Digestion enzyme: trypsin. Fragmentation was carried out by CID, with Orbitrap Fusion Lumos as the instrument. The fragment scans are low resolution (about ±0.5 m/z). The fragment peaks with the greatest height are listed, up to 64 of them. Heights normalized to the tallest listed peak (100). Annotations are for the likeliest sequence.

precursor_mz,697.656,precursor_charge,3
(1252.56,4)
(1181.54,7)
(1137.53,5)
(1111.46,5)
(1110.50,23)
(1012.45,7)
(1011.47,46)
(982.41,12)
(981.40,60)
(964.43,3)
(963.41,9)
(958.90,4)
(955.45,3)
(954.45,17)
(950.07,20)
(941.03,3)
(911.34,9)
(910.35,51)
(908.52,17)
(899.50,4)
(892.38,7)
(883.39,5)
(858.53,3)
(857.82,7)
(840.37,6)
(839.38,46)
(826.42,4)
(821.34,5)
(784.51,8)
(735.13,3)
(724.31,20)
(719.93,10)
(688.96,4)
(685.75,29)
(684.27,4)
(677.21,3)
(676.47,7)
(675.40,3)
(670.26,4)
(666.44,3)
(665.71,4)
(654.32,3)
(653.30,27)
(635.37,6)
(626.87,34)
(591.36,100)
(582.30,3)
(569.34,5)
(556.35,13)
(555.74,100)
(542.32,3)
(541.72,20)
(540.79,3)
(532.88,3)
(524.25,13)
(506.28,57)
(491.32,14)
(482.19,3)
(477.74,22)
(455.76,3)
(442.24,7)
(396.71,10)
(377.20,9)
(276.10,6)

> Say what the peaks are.
mz,ion
276.10,y2
377.20,y3
524.25,y4
653.30,y5
724.31,y6
839.38,y7
910.35,y8
455.76,y8^2
981.40,y9
491.32,y9^2
540.79,y10^2
1137.53,y11
569.34,y11^2
506.28,b2
666.44,b3
826.42,b4
883.39,b5
954.45,b6
477.74,b6^2
1011.47,b7
1110.50,b8
555.74,b8^2
1181.54,b9
591.36,b9^2
1252.56,b10
626.87,b10^2
684.27,b11^2
719.93,b12^2
857.82,b14^2
908.52,b15^2
958.90,b16^2
635.37,y5-H2O
821.34,y7-H2O
892.38,y8-H2O
963.41,y9-H2O
582.30,b9-H2O^2
675.40,b11-H2O^2
899.50,b15-H2O^2
950.07,b16-H2O^2
654.32,y5 M+1
840.37,y7 M+1
911.34,y8 M+1
955.45,b6 M+1
982.41,y9 M+1
1012.45,b7 M+1
1111.46,b8 M+1

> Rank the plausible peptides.
  (tmt)-IYC(cam)C(cam)GAGVAADAEM(ox)TTR [99%]

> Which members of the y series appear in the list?
y2, y3, y4, y5, y6, y7, y8, y9, y10 and y11.

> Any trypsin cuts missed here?
None were missed.

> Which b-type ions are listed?
b2, b3, b4, b5, b6, b7, b8, b9, b10, b11, b12, b14, b15 and b16.